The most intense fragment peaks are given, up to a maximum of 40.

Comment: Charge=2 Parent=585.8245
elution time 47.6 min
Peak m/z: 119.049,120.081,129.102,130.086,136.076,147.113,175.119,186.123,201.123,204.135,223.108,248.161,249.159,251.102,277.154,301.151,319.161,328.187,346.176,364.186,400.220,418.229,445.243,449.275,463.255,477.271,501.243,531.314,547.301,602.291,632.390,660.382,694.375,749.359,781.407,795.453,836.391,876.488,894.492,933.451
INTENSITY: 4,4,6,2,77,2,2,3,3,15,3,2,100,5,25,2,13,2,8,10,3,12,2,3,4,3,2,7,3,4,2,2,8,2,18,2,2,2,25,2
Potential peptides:
* YIISYIVDGK	99%
Modifications: none | Calculated mass: 1169.6332 Da | Precursor mass error: +1.0 ppm | Share of listed intensity explained: 91% | Protein match: Pregnancy-specific beta-1-glycoprotein 9 (PSG9, Q00887) | Measured neutral mass: 1169.634 Da | Order not shown by the fragments: Y1-I2
Assignments:
249.159  a2
136.076  imm. Y
894.492  y8
277.154  b2
781.407  y7
204.135  y2
319.161  y3
418.229  y4
364.186  int. ISY
694.375  y6
346.176  int. ISY-H2O
531.314  y5
129.102  y1-H2O
251.102  int. SY
463.255  int. SYIV
223.108  int. SY-CO
477.271  b4
201.123  int. IS
449.275  a4
400.220  y4-H2O
186.123  y2-H2O
301.151  y3-H2O
147.113  y1
130.086  y1-NH3
328.187  int. IVD
876.488  y8-H2O

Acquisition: Sample species: Homo sapiens. The fragmentation method was HCD.